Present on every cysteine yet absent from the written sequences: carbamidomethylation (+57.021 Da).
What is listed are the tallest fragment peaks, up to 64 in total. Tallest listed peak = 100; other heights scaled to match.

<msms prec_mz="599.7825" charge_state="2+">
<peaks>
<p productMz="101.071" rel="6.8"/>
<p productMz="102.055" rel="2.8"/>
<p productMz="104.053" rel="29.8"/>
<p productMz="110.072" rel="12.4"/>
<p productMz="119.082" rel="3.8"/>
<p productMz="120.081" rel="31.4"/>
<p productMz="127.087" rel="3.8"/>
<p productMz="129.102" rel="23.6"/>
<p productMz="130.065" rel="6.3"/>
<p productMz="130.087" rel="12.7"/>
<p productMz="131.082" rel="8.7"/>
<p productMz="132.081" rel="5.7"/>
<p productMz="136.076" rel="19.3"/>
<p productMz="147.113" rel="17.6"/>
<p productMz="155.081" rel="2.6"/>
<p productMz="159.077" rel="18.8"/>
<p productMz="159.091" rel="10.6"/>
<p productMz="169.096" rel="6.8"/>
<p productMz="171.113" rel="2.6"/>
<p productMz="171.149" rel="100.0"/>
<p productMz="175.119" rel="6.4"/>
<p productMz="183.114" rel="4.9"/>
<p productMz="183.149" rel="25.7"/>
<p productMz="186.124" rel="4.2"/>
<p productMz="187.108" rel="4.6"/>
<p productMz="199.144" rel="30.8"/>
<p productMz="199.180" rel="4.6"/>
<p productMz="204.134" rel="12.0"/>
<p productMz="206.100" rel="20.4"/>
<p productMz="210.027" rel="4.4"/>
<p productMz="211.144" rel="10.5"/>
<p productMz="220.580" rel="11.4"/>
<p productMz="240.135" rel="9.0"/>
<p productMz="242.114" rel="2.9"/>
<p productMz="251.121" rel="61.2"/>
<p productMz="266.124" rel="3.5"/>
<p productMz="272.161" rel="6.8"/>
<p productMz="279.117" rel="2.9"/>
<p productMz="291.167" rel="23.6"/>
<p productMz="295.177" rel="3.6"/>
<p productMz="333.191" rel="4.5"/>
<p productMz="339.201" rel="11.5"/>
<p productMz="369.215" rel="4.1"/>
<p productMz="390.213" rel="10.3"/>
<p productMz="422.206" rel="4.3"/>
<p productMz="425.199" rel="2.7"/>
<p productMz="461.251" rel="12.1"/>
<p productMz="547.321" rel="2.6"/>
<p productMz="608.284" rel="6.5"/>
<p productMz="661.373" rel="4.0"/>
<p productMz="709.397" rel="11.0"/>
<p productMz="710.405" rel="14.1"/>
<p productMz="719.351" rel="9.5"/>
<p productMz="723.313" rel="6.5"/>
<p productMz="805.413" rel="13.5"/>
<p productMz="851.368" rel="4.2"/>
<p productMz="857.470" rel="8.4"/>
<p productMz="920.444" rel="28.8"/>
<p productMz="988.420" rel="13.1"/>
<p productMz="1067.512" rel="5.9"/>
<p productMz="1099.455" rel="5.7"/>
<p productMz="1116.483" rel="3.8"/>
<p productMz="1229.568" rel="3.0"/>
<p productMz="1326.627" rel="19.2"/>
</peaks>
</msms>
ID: MFDGSSIAGWK
Reliability: 99%
Also possible: n/a
Modifications: none
Monoisotopic mass: 1197.5488 Da
Explained intensity: 35%
Precursor neutral mass: 1197.550 Da
Fragment matches: y1 at 147.11; y2 at 333.19; y3 at 390.21; y4 at 461.25; y6 at 661.37; y8 at 805.41; y9 at 920.44; y10 at 1067.51; b2 at 279.12; y1-H2O at 129.10; y1-NH3 at 130.09; a2 at 251.12; internal-SIA at 272.16; immonium M at 104.05; immonium F at 120.08; immonium W at 159.09

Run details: Enzyme used for proteolysis: trypsin. Acquisition was done on Orbitrap Fusion. These are deconvoluted peaks, so an ion of higher charge, the precursor included, can appear at its 1+ m/z.